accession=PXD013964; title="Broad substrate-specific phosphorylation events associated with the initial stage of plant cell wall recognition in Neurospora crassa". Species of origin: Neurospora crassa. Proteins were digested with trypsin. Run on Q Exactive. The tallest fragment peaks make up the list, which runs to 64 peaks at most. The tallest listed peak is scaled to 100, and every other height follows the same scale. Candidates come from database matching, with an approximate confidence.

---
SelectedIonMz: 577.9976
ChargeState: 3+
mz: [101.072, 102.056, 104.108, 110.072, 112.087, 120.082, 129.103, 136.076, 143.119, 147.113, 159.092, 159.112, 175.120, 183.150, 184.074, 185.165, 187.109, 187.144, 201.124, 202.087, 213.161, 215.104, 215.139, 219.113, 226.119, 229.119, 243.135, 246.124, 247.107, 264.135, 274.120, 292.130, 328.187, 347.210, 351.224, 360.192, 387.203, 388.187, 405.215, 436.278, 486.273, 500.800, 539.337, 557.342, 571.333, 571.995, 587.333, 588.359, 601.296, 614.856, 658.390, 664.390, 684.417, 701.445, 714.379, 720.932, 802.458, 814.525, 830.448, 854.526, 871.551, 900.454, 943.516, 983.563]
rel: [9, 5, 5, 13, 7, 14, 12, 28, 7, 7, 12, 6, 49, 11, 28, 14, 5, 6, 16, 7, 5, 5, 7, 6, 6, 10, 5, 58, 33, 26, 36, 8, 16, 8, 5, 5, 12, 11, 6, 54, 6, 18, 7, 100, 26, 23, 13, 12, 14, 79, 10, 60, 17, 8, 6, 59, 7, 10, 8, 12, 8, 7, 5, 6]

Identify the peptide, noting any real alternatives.
QYLVDLEGLLGSLRR
Confidence: firm
Other possibilities: none close

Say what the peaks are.
101.072 (a1), 102.056 (immonium E), 112.087 (immonium R-NH3), 136.076 (immonium Y), 175.120 (y1), 185.165 (int. LV-CO), 187.109 (int. VD-CO), 201.124 (int. SL), 213.161 (int. LV), 215.104 (int. VD), 215.139 (int. LE-CO), 229.119 (int. DL), 243.135 (int. LE), 264.135 (a2), 274.120 (b2-H2O), 292.130 (b2), 328.187 (int. LVD), 351.224 (y6^2), 387.203 (b3-H2O), 388.187 (b3-NH3), 405.215 (b3), 436.278 (y8^2), 486.273 (b4-H2O), 500.800 (y9^2), 557.342 (y10^2), 571.333 (y5-NH3), 571.995 (prec-H2O^3), 588.359 (y5), 601.296 (b5-H2O), 614.856 (y11^2), 664.390 (y12^2), 684.417 (y6-NH3), 701.445 (y6), 714.379 (b6-H2O), 720.932 (y13^2), 802.458 (y14^2), 814.525 (y7), 854.526 (y8-NH3), 871.551 (y8), 900.454 (b8-H2O), 983.563 (y9-NH3)